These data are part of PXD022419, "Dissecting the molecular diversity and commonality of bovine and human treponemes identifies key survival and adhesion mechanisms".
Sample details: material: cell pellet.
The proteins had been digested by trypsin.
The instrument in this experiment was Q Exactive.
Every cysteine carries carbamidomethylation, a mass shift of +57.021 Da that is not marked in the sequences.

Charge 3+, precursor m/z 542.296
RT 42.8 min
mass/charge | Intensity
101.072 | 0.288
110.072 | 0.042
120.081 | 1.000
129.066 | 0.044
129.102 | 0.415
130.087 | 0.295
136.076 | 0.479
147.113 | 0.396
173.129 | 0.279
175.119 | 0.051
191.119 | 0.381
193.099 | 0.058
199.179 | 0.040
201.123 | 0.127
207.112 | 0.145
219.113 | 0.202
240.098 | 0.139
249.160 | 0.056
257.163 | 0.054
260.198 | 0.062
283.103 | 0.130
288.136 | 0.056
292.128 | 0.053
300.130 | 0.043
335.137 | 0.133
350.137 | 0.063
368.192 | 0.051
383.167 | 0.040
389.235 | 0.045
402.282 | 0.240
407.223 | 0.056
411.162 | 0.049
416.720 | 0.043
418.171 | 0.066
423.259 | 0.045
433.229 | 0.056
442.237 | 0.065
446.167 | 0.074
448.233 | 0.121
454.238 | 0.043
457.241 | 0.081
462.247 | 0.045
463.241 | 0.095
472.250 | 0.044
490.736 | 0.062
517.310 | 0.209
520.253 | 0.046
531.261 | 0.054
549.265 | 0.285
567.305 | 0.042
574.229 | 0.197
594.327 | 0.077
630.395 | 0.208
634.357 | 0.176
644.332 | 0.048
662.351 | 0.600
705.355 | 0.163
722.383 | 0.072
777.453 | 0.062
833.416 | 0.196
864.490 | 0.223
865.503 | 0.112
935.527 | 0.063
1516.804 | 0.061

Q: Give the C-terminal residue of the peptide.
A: Lysine [K].

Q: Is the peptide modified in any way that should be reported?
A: No.

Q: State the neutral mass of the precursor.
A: Using (m/z − 1.00728) × 3, the mass is 1623.866 Da.

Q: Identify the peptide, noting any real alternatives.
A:
1. KAGYELIQQGNYIK, probability 0.99

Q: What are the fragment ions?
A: 147.113 y1, 260.198 y2, 423.259 y3, 594.327 y5, 722.383 y6, 257.163 b3, 549.265 b5, 662.351 b6, 129.102 y1-H2O, 130.087 y1-NH3, 705.355 y6-NH3, 833.416 y7-NH3, 531.261 b5-H2O, 644.332 b6-H2O, 634.357 a6, 292.128 internal-AGY, 300.130 internal-QGN, 335.137 internal-GNY, 350.137 internal-GYE, 101.072 imm(Q), 136.076 imm(Y)
Likely also present: FASFIDKVR [z=2] - 175.119 y1, 219.113 b2, 402.282 y3, 517.310 y4, 630.395 y5, 864.490 y7, 935.527 y8